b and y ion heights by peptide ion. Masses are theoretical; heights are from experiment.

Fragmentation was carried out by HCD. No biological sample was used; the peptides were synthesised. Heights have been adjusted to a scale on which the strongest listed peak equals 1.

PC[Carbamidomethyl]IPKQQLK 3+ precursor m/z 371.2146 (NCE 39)
<peaks>
{147.113, 0.28} = y1
{258.091, 1.00} = b2
{260.197, 0.16} = y2
{322.708, 0.01} = y5(2+)
{362.694, 0.02} = b6(2+)
{371.175, 0.29} = b3
{371.235, 0.31} = y6(2+)
{388.255, 0.08} = y3
{468.228, 0.06} = b4
{483.266, 0.03} = b8(2+)
{516.314, 0.12} = y4
{644.409, 0.10} = y5
{741.462, 0.18} = y6
</peaks>

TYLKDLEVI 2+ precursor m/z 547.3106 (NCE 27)
<peaks>
{132.102, 0.60} = y1
{231.170, 0.29} = y2
{265.118, 0.23} = b2
{378.202, 0.05} = b3
{432.229, 0.13} = b7(2+)
{481.763, 0.03} = b8(2+)
{621.324, 0.04} = b5
{716.419, 0.10} = y6
{734.408, 0.11} = b6
{829.503, 0.32} = y7
{863.451, 1.00} = b7
{962.519, 0.45} = b8
</peaks>

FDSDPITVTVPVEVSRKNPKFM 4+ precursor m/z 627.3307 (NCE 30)
<peaks>
{150.058, 0.03} = y1
{263.103, 0.12} = b2
{297.127, 0.02} = y2
{350.135, 0.01} = b3
{465.162, 0.08} = b4
{477.931, 0.21} = y12(3+)
{504.276, 0.01} = y8(2+)
{510.954, 0.01} = y13(3+)
{522.274, 0.06} = y4
{553.811, 0.02} = y9(2+)
{562.214, 0.10} = b5
{618.332, 0.07} = y10(2+)
{636.317, 0.01} = y5
{667.866, 0.05} = y11(2+)
{675.298, 0.10} = b6
{681.387, 0.03} = y18(3+)
{716.392, 1.00} = y12(2+)
{764.412, 0.01} = y6
{765.927, 0.11} = y13(2+)
{776.346, 0.08} = b7
{816.451, 0.23} = y14(2+)
{865.985, 0.09} = y15(2+)
{875.415, 0.03} = b8
{916.509, 0.12} = y16(2+)
{976.462, 0.02} = b9
{1007.545, 0.02} = y8
{1021.577, 0.01} = y18(2+)
{1106.614, 0.01} = y9
{1235.656, 0.01} = y10
{1431.778, 0.03} = y12
</peaks>

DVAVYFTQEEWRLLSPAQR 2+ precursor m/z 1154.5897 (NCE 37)
<peaks>
{175.119, 0.46} = y1
{215.103, 0.55} = b2
{286.140, 1.00} = b3
{385.208, 0.35} = b4
{471.267, 0.27} = y4
{548.271, 0.05} = b5
{558.299, 0.23} = y5
{563.828, 0.23} = y9(2+)
{628.349, 0.07} = y10(2+)
{671.383, 0.06} = y6
{784.468, 0.22} = y7
{962.489, 0.06} = y15(2+)
{1012.023, 0.05} = y16(2+)
{1097.076, 0.54} = y18(2+)
</peaks>

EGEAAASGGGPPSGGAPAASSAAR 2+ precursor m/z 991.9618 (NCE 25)
<peaks>
{175.119, 0.17} = y1
{316.114, 0.10} = b3
{317.193, 0.13} = y3
{404.225, 0.11} = y4
{458.188, 0.27} = b5
{491.257, 0.26} = y5
{529.225, 0.37} = b6
{562.294, 0.18} = y6
{598.805, 0.60} = y14(2+)
{616.257, 0.29} = b7
{673.279, 0.09} = b8
{727.853, 0.18} = y18(2+)
{730.384, 0.93} = y8
{763.371, 0.29} = y19(2+)
{787.322, 0.39} = b10
{798.890, 0.16} = y20(2+)
{801.421, 0.15} = y9
{834.408, 0.15} = y21(2+)
{915.464, 0.29} = y11
{1099.549, 0.18} = y13
{1196.602, 1.00} = y14
{1310.645, 0.28} = y16
{1367.666, 0.48} = y17
{1454.698, 0.62} = y18
{1492.666, 0.10} = b19
{1525.735, 0.26} = y19
</peaks>